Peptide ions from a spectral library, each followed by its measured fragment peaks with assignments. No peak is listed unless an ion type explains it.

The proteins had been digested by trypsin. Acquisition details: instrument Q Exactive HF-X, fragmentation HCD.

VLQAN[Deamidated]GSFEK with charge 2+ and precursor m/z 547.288
101.073 38 Q immonium
102.057 8 E immonium
129.104 40 y1-18
130.088 12 y1-17
147.115 32 y1
185.167 100 a2
213.163 38 b2
341.224 11 b3
341.661 9 y6^2
423.232 8 y3
432.204 38 y8-18^2
510.266 7 y4
567.284 21 y5
682.313 43 y6
753.351 61 y7
864.386 42 y8-17
881.411 23 y8
994.506 7 y9
Probability correct: 99%

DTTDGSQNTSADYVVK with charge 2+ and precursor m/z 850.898
101.073 10 Q immonium
129.104 19 y1-18
130.088 21 y1-17
136.078 11 Y immonium
147.115 53 y1
189.090 45 a2
199.074 33 b2-18
217.085 73 b2
246.185 66 y2
274.106 14 internal-TDG
300.123 60 b3-18
318.133 8 b3
345.253 32 y3
415.151 18 b4-18
433.163 13 b4
472.175 13 b5-18
490.187 14 b5
508.320 46 y4
553.786 9 y10-18^2
559.206 19 b6-18
577.219 13 b6
623.348 24 y5
626.305 9 y12-17^2
687.265 19 b7-18
694.385 32 y6
733.846 17 y14-18^2
742.858 13 y14^2
781.419 65 y7
882.469 68 y8
978.497 13 y9-18
979.493 14 y9-17
996.513 100 y9
1107.550 30 y10-17
1124.569 39 y10
1211.604 38 y11
1251.598 10 y12-17
1268.632 51 y12
1383.660 31 y13
1484.701 10 y14
Probability correct: 99%